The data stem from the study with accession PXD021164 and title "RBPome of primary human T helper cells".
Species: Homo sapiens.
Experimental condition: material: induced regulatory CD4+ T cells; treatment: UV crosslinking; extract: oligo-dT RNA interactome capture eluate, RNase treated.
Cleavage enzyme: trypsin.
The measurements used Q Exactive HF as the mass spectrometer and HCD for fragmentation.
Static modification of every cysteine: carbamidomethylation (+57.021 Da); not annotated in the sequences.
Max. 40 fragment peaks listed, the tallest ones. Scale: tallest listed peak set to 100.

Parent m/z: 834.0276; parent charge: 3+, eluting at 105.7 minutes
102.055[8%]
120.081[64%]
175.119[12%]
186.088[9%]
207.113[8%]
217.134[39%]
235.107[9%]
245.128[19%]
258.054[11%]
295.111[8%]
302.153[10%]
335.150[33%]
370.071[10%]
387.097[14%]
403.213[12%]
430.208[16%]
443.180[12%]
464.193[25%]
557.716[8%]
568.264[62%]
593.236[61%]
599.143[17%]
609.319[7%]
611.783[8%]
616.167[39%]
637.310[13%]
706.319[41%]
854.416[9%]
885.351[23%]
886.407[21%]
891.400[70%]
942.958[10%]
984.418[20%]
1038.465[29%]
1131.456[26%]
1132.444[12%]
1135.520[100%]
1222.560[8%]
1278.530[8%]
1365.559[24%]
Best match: CN[-17.0265]ENDIRVM[+15.9949]FSPFGQIEECR
Confidence: 70%
Also possible: something else 30%
Observed mass: 2499.061 Da
Peaks accounted for: 175.119 [y1] | 335.150 [y2] | 464.193 [y3] | 593.236 [y4] | 706.319 [y5] | 891.400 [y7] | 1038.465 [y8] | 1135.520 [y9] | 568.264 [y9²⁺] | 1222.560 [y10] | 611.783 [y10²⁺] | 942.958 [y15²⁺] | 258.054 [b2] | 387.097 [b3] | 616.167 [b5] | 885.351 [b7] | 443.180 [b7²⁺] | 984.418 [b8] | 1131.456 [b9] | 1278.530 [b10] | 1365.559 [b11] | 370.071 [b3-NH3] | 599.143 [b5-NH3] | 557.716 [b9-NH3²⁺] | 186.088 [int. GQ] | 207.113 [int. FS-CO] | 217.134 [int. PF-CO] | 235.107 [int. FS] | 245.128 [int. PF] | 295.111 [int. M[+15.9949]F] | 302.153 [int. PFG] | 403.213 [int. RVM[+15.9949]] | 430.208 [int. PFGQ] | 102.055 [Imm-E] | 120.081 [Imm-F]